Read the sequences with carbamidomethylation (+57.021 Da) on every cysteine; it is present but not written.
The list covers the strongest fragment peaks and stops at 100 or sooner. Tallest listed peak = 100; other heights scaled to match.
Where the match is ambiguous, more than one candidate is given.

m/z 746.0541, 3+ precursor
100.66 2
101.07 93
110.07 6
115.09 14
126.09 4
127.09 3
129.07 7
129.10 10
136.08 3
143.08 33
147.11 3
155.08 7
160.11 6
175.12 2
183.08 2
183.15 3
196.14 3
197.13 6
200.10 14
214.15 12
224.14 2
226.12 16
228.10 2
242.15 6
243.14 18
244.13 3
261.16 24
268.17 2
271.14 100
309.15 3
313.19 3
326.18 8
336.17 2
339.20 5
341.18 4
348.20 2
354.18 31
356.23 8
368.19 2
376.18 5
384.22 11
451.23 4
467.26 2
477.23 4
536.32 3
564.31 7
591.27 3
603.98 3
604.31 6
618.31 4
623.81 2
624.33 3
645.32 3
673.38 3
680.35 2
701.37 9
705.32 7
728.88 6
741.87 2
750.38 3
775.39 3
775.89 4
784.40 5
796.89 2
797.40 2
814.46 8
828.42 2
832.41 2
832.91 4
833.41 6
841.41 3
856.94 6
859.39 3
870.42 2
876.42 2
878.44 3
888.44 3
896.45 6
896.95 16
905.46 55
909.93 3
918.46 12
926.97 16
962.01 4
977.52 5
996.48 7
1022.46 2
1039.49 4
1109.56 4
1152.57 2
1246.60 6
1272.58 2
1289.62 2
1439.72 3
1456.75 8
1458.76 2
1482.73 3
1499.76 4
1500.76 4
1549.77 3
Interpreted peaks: none made
Peptide candidates: no reliable match

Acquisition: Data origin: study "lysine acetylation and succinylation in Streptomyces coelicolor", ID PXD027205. Sample from Streptomyces coelicolor. Sample details: strain: M145; material: mycelium cells; medium: TSB with 50 mM glucose; time: log phase, 2 days. Peptides were produced with trypsin as the protease. Measured on Q Exactive HF-X (HCD).